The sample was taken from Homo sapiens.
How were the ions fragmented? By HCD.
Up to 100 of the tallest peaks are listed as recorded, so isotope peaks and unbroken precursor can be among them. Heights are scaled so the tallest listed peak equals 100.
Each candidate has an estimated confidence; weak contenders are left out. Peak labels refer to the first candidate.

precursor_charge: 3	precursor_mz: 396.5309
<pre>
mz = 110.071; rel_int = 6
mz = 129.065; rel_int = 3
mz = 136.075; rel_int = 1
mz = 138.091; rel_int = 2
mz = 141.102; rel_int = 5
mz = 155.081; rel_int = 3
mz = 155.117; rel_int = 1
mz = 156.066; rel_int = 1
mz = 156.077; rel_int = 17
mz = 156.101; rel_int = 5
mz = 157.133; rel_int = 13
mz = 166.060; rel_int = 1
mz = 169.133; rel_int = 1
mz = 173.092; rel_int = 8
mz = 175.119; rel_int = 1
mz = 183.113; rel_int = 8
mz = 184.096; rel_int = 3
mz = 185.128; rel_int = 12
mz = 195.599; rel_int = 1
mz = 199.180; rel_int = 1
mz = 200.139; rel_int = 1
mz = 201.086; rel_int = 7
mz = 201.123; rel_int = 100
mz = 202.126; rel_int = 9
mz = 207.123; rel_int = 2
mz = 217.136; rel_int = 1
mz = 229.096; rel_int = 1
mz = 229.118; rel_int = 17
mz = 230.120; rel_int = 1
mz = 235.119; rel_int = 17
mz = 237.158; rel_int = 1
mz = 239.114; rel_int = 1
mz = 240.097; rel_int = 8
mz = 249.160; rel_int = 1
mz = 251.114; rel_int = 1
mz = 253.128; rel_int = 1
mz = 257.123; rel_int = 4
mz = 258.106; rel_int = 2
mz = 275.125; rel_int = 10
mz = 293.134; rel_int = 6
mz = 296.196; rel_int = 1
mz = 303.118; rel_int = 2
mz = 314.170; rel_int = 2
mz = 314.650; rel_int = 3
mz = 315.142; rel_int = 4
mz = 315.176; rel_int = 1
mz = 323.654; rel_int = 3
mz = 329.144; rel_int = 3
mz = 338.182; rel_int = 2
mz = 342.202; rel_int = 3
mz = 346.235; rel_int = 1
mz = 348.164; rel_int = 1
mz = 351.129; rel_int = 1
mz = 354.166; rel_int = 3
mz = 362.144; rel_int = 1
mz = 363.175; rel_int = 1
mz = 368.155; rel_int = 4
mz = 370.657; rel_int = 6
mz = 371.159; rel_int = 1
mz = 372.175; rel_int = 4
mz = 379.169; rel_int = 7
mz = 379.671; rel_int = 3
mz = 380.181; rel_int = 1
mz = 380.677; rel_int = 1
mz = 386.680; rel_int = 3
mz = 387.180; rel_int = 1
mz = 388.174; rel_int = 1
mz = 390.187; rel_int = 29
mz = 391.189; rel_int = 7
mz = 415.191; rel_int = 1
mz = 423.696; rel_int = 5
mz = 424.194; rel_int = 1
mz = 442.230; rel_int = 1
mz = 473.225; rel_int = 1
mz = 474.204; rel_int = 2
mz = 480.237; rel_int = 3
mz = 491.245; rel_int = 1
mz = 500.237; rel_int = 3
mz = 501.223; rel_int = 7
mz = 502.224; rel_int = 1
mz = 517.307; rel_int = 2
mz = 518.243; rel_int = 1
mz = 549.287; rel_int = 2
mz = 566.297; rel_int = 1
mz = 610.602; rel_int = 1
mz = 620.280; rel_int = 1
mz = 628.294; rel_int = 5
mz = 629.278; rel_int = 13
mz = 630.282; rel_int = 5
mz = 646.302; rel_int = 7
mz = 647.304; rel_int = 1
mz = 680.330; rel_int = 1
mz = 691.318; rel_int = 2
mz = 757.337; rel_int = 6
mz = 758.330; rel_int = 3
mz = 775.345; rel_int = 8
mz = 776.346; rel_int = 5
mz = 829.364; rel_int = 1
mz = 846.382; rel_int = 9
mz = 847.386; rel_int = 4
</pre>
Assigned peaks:
a2 201.123
y3 390.187
int PH 235.119
y1 156.077
b2 229.118
int LA-CO 157.133
y5-NH3 629.278
int LA 185.128
y2-H2O 275.125
a2 13C 202.126
y7 846.382
y6 775.345
int AE-CO 173.092
int EQ-H2O 240.097
int AE 201.086
y3 13C 391.189
y4-NH3 501.223
y5 646.302
y6-H2O^2+ 379.169
y6-H2O 757.337
imm H 110.071
y2 293.134
y7^2+ 423.696
y6 13C 776.346
y5-NH3 13C 630.282
y7 13C 847.386
y5-NH3^2+ 315.142
int QQ 257.123
y3-H2O 372.175
y4-H2O 500.237
y6-H2O^2+ 13C 379.671
y8^2+ 480.237
int AEQ 329.144
b3 342.202
y5^2+ 323.654
int EQ 258.106
int LAE 314.170
int PH-CO 207.123
y4 518.243
y7^2+ 13C 424.194
int QPH 363.175
y7-NH3 829.364
y5 13C 647.304
int LAEQ 442.230
y4-NH3 13C 502.224
y4-NH3^2+ 251.114
b2 13C 230.120
y3^2+ 195.599
y6^2+ 388.174
Assignment: DLLAEQQPHH (prob. 99%)
Modifications: none
Formula: C51H78N16O17
Calculated mass: 1186.5731 Da
Intensity explained: 80%
Backbone bonds with an ion: 8 of 9
Precursor neutral mass: 1186.571 Da
Order not fixed by the main ion series: D1-L2